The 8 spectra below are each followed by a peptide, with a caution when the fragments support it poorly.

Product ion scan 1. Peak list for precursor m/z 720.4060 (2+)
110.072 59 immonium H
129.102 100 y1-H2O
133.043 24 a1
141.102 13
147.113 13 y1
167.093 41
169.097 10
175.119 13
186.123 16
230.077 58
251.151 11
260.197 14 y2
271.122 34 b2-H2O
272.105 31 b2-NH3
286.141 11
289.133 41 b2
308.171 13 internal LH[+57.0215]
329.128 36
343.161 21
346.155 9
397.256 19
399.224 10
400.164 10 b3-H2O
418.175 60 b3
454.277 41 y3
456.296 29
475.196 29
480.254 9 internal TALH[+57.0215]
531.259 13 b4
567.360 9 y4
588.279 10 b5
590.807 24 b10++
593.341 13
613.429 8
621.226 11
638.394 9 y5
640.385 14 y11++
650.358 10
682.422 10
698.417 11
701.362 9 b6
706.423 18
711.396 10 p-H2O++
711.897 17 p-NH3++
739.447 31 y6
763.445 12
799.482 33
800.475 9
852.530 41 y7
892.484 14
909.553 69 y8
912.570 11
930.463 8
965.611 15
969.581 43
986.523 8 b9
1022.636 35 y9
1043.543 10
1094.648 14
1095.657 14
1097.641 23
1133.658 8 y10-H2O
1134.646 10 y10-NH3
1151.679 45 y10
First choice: C[+57.0215]KELGITALH[+57.0215]IK [0.75]; none of these [0.25]

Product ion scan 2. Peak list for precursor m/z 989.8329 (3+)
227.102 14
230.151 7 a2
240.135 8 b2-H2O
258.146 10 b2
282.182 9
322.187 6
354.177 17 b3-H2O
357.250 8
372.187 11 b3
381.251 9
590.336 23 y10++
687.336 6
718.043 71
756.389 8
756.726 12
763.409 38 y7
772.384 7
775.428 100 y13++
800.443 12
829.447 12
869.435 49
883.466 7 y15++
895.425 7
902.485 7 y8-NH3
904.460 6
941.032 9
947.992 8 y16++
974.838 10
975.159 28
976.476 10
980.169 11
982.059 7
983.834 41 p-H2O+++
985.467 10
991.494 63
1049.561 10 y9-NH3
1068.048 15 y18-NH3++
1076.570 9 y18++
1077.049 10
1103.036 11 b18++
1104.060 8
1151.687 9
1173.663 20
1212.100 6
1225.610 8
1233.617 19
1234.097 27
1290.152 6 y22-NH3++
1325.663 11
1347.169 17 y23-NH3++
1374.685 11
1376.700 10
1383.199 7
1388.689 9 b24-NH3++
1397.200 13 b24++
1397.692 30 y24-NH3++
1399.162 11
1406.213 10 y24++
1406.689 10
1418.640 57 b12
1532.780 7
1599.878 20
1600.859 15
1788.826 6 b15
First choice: [+57.0215]-VTNLSEDTRETDLQELFRPFGSISR [0.35]; none of these [0.65]

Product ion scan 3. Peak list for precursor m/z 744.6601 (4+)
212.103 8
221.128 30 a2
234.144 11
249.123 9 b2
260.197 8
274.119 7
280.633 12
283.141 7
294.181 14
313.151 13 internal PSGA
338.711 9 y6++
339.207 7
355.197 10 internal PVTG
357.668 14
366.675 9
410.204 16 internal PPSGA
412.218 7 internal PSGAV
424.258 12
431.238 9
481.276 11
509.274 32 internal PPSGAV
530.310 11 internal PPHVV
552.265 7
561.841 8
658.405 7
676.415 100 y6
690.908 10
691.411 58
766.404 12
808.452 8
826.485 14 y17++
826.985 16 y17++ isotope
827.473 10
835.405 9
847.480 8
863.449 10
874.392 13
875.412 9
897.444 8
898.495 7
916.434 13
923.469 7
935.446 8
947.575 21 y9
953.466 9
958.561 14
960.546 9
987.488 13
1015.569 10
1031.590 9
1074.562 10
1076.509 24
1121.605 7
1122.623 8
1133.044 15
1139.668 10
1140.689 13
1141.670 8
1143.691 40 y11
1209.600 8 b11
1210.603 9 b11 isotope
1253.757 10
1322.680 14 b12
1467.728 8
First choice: TFSWASVTSKNLPPSGAVPVTGIPPHVVK as its M+2 isotope [0.60]; none of these [0.40]

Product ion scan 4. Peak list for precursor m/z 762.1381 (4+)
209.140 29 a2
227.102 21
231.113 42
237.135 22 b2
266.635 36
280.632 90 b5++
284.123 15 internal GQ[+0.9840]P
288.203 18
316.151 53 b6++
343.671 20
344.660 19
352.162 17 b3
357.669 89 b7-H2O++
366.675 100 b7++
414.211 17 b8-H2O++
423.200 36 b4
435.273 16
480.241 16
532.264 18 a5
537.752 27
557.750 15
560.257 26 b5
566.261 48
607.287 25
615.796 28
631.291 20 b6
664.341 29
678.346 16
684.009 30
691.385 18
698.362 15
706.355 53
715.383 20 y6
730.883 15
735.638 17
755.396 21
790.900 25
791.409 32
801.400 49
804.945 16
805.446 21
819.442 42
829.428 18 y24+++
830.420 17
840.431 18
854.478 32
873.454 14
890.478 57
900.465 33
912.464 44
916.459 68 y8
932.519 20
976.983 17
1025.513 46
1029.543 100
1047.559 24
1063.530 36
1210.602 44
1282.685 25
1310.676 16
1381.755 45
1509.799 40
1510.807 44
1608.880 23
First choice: HVDAHATLSDGVVVQVMGLLSNSGQ[+0.9840]PERK [0.25]; HVDAHATLSDGVVVQVMGLLSN[+0.9840]SGQPERK [0.15]; none of these [0.60]

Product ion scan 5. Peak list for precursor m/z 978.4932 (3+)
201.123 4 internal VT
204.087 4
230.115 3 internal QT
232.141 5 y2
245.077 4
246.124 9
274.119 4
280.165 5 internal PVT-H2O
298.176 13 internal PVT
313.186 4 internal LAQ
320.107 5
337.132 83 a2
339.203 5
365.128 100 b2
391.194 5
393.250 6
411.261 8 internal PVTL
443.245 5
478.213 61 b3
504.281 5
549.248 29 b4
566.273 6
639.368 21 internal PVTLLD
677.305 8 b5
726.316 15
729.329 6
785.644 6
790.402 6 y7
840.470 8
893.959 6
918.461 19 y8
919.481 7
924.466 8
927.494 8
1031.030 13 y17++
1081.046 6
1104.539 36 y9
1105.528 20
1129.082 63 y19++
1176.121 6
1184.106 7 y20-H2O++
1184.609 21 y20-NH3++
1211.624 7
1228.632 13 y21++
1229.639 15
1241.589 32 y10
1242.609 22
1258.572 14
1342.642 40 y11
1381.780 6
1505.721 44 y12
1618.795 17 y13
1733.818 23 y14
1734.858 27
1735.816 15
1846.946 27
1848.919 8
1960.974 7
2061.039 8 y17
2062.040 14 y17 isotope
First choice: [+57.0215]-C[+57.0215]FLAQPVTLLDIYTHWQQTSELGR [0.70]; none of these [0.30]

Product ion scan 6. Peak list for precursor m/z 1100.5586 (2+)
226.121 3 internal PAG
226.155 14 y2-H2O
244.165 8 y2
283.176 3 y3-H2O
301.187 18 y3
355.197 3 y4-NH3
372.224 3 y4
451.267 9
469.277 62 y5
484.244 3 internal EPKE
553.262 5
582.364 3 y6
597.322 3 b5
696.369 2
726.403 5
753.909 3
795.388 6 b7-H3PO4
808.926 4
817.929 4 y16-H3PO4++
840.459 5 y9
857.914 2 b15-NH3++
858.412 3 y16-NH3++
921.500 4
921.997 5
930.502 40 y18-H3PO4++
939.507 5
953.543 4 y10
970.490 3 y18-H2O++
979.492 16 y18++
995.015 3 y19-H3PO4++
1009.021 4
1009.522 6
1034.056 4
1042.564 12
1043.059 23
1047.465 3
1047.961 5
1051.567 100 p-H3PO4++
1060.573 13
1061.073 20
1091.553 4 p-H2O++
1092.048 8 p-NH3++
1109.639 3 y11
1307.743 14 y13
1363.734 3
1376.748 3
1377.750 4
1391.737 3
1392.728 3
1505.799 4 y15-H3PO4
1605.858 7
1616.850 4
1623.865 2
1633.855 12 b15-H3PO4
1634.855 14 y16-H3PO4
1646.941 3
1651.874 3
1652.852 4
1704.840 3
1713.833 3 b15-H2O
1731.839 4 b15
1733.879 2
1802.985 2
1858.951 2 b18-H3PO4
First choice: LEPKEES[+79.9663]PTRINGSIPAGPK [0.85]; none of these [0.15]
Molecular formula: C92H155N26O34P | Calculated monoisotopic mass: 2199.0937 Da | Organism: Homo sapiens

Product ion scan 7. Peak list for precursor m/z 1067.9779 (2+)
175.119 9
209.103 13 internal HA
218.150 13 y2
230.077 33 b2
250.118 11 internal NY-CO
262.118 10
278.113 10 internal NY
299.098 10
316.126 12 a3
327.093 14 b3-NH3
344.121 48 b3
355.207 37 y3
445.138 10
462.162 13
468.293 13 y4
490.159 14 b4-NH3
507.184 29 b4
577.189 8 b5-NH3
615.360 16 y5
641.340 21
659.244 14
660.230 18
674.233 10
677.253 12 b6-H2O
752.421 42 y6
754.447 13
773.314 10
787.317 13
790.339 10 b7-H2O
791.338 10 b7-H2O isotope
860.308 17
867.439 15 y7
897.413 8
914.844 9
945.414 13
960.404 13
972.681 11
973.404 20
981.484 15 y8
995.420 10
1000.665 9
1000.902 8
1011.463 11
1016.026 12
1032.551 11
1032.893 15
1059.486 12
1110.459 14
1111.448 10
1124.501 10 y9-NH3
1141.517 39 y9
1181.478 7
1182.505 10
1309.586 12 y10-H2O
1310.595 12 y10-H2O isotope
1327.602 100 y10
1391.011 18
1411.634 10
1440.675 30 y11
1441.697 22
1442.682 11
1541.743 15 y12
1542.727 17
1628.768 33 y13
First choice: NN[+0.9840]NYSTIWC[+57.0215]NDHFIHAK [0.70]; N[+0.9840]NNYSTIWC[+57.0215]NDHFIHAK [0.25]
Organism: Homo sapiens

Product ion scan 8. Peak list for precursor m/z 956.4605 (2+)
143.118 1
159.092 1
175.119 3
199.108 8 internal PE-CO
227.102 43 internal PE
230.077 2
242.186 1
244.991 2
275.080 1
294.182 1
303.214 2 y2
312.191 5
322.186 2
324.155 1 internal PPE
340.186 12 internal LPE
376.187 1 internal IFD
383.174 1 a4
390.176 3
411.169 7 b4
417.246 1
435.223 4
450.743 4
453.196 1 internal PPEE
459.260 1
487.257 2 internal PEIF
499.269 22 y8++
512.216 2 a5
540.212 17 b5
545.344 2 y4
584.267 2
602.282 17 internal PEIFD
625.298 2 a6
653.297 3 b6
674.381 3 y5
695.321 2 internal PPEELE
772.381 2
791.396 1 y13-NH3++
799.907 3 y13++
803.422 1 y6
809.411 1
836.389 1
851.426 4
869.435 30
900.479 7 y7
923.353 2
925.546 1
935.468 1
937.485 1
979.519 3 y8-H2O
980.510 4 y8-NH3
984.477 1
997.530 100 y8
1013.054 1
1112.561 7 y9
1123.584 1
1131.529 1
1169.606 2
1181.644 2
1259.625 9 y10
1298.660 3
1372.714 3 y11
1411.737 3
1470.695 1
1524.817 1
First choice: C[+39.9949]GLPEIFDPPEELERK [0.70]; none of these [0.30]

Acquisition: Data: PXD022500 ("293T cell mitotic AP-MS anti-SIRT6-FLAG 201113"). Organism of origin: Homo sapiens. Conditions of this sample: strain: HEK293T; material: cells; treatment: paclitaxel (mitotic arrest); time: mitosis; medium: DMEM with 10% fetal bovine serum; extract: anti-FLAG immunoprecipitation, in-gel digest. Proteins were cut into peptides with trypsin. Data were collected with HCD fragmentation on Q Exactive HF.